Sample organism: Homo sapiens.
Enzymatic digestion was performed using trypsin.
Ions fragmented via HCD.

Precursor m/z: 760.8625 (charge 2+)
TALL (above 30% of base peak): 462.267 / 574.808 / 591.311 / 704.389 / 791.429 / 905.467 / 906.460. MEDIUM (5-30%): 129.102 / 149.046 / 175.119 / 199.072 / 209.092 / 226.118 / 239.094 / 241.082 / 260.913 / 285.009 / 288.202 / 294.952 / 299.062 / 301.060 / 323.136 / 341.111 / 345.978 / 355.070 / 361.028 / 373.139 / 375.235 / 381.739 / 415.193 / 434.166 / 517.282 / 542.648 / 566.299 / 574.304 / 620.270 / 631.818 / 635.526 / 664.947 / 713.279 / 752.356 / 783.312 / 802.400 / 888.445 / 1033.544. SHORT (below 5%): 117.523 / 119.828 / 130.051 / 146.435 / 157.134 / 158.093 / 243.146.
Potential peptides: {"[Carbamyl]-SENNKNSLESSLR": "90%"}
PTMs: carbamylation on the N-terminus | Chemical formula: C59H101N21O26 | Monoisotopic mass: 1519.7227 Da | Precursor error: -8.0 ppm | Share of listed intensity explained: 50% | Backbone bonds with an ion: 10 of 12 | Source protein: Interferon-induced protein with tetratricopeptide repeats 2 (IFIT2, P09913) | Observed mass: 1519.710 Da | Order not shown by the fragments: S1-N3
Fragment assignments: y7 791.429 | y4 462.267 | y8 905.467 | y6 704.389 | y5 591.311 | y1 175.119 | precursor-17^2+ 752.356 | y8-17 888.445 | y2 288.202 | y10^2+ 574.304 | y9^2+ 517.282 | y3 375.235 | b6-17 713.279 | y9 1033.544 | int. NK 243.146 | y1-17 158.093